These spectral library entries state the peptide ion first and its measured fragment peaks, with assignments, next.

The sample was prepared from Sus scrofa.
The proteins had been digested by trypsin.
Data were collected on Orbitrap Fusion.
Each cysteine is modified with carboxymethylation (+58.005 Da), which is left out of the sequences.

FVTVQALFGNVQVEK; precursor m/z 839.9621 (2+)
147.114	89	y1
173.129	200	internal-VT-CO
175.120	382	?
200.105	76	internal-QA
201.125	254	internal-VT
211.146	48	?
219.150	451	a2
228.135	141	internal-VQ
229.119	47	internal-VE
244.167	68	?
247.146	460	b2
258.147	74	y2-H2O
276.157	85	y2
288.205	316	?
299.175	68	internal-VQA
313.190	67	internal-QAL
329.185	138	internal-TVQ
330.184	556	b3-H2O
348.194	477	b3
375.227	174	y3
376.121	53	?
382.213	74	?
400.223	87	internal-TVQA
401.290	246	?
429.253	235	b4-H2O
447.265	50	b4
472.328	107	?
485.270	87	y4-H2O
486.261	91	y4-NH3
495.298	67	?
503.287	247	y4
529.278	87	?
602.352	139	y5
607.836	74	y11-H2O++
619.286	109	?
620.280	52	?
628.340	117	?
642.357	135	?
646.359	86	b6
648.315	46	?
670.348	57	?
713.371	102	?
716.397	139	y6
741.427	48	b7-H2O
756.395	58	y7-NH3
773.423	729	y7
795.389	62	?
895.440	61	?
903.465	59	y8-NH3
908.487	46	?
920.493	999	y8
940.499	51	?
957.965	191	?
1021.994	80	?
1033.579	627	y9
1078.532	51	?
1087.573	81	y10-NH3
1104.617	783	y10
1214.659	76	y11-H2O
1215.652	414	y11-NH3
1228.568	70	?
1232.675	492	y11
1331.743	146	y12
1432.791	195	y13
Assignment confidence: very high, 99%

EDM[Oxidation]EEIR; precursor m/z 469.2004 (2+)
102.055	28	a1
112.087	12	Imm-R-NH3
115.086	14	?
120.080	41	?
128.070	10	?
129.102	18	?
130.086	12	?
136.075	17	?
147.112	12	?
157.109	12	y1-H2O
158.230	13	?
168.076	20	?
173.127	34	?
173.496	308	?
173.507	60	?
175.118	104	y1
180.607	12	?
185.103	15	?
197.129	23	?
224.065	21	?
233.166	16	?
253.165	20	?
262.604	20	?
275.101	13	?
283.615	42	?
284.113	22	?
288.202	50	y2
292.621	65	?
327.124	22	?
338.180	16	?
339.627	18	?
348.137	25	?
348.630	19	?
357.142	40	?
380.887	15	?
390.659	21	?
391.152	43	?
392.112	49	b3
399.235	36	y3-H2O
410.121	37	?
417.244	76	y3
430.177	109	?
439.184	999	?
440.178	92	?
446.691	36	?
451.190	47	?
451.688	59	?
452.177	24	?
454.764	20	?
455.275	18	?
460.195	747	precursor-H2O++
460.770	26	?
461.188	102	?
493.160	25	a4
504.184	16	?
508.275	20	?
521.155	84	b4
524.206	34	?
600.381	23	?
622.202	15	a5
650.196	57	b5
666.339	14	?
726.357	21	?
763.276	23	b6
Assignment confidence: high, 85%

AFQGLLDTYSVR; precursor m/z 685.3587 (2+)
120.082	318	Imm-F
129.103	123	?
130.088	85	?
136.077	176	Imm-Y
147.114	55	?
168.079	64	?
173.131	51	?
175.121	139	y1
185.131	98	?
187.110	59	internal-SV
191.087	51	?
191.120	314	a2
197.132	50	?
199.110	75	?
199.183	130	?
201.126	70	internal-LD-CO
215.141	67	?
216.138	77	?
219.115	163	b2
229.120	71	internal-LD
242.152	91	?
249.163	76	?
276.139	70	internal-FQ
284.128	107	?
298.217	48	?
299.175	105	internal-QGL
325.193	48	?
332.167	51	?
333.158	55	internal-FQG
347.178	52	b3
361.156	63	?
361.226	63	y3
367.240	55	?
404.199	133	b4
415.238	56	?
459.191	141	?
472.262	88	?
503.265	50	?
524.292	92	y4
567.309	304	y10-H2O++
572.277	281	?
592.286	52	?
625.340	424	y5
656.155	50	?
732.378	60	?
740.368	644	y6
808.517	56	?
810.409	72	?
835.451	61	y7-H2O
853.453	759	y7
855.397	430	?
923.508	55	?
958.401	128	?
966.544	225	y8
967.534	52	?
968.484	61	?
1011.482	56	?
1023.561	999	y9
1038.532	92	?
1071.497	64	?
1082.520	65	?
1134.590	138	y10-NH3
1141.575	81	?
1151.616	272	y10
Assignment confidence: very high, 99%

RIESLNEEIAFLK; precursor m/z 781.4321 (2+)
147.114	306	y1
157.110	17	?
173.476	48	?
191.121	21	internal-AF-CO
219.114	40	internal-AF
233.166	36	?
242.189	66	y2-H2O
243.136	20	internal-IE
259.095	29	internal-EE
260.199	329	y2
330.169	19	internal-IES
332.201	31	internal-IAF
373.140	29	internal-NEE
399.237	74	b3
407.269	242	y3
413.214	19	b7-NH3++
421.727	107	b7++
468.729	16	?
472.253	27	?
477.735	44	b8-NH3++
478.308	201	y4
486.249	335	b8++
528.794	33	?
533.787	22	b9-H2O++
534.279	35	b9-NH3++
542.792	236	b9++
569.803	37	?
578.310	165	b10++
591.392	89	y5
599.356	63	b5
651.842	31	b11++
652.352	17	?
696.380	17	b6-NH3
713.402	107	b6
720.432	36	y6
772.431	63	precursor-H2O++
772.931	174	precursor-NH3++
814.452	30	a7
842.446	203	b7
876.550	21	?
943.498	73	a8
953.486	27	b8-H2O
954.465	66	b8-NH3
963.523	24	y8
971.490	999	b8
1042.529	19	?
1056.580	86	a9
1067.552	29	b9-NH3
1084.575	310	b9
1111.629	17	?
1119.622	24	?
1127.618	184	a10
1138.592	54	b10-NH3
1155.613	947	b10
1163.637	36	y10
1257.681	26	?
1274.686	256	y11-H2O
1285.652	36	b11-NH3
1293.687	18	?
1302.683	680	b11
1387.773	200	y12-H2O
1405.788	20	?
1415.766	278	b12
1433.781	37	?
Assignment confidence: very high, 99%

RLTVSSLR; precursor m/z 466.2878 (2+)
112.088	144	Imm-R-NH3
115.088	96	?
116.072	78	?
120.082	48	?
129.104	145	?
130.088	72	?
140.084	55	?
147.115	120	?
157.110	158	y1-H2O
157.135	52	?
158.094	242	y1-NH3
173.131	72	internal-TV-CO
173.498	52	?
175.121	812	y1
183.115	146	internal-TV-H2O
183.151	125	?
200.105	61	?
201.126	216	internal-TV
225.174	214	?
229.121	100	?
245.080	115	?
253.169	68	b2-NH3
257.164	83	?
258.148	164	?
262.143	55	?
271.180	97	y2-NH3
275.175	112	?
311.175	46	?
319.166	54	?
344.151	49	?
346.213	275	?
358.166	85	?
360.108	163	?
371.245	51	b3
429.203	53	?
435.769	54	?
444.281	132	?
448.776	73	?
451.790	47	?
457.288	182	precursor-H2O++
457.782	999	precursor-NH3++
459.297	102	?
462.273	85	y4
470.313	80	b4
473.195	77	?
539.335	68	b5-H2O
544.232	48	?
557.347	105	b5
561.342	102	y5
588.340	71	?
614.370	50	?
616.384	135	a6
626.369	147	b6-H2O
627.358	162	b6-NH3
644.380	534	b6
662.390	441	y6
703.370	204	?
712.447	79	?
729.469	460	a7
757.465	248	b7
775.475	452	y7
785.461	80	?
818.397	260	?
872.528	222	?
Assignment confidence: very high, 99%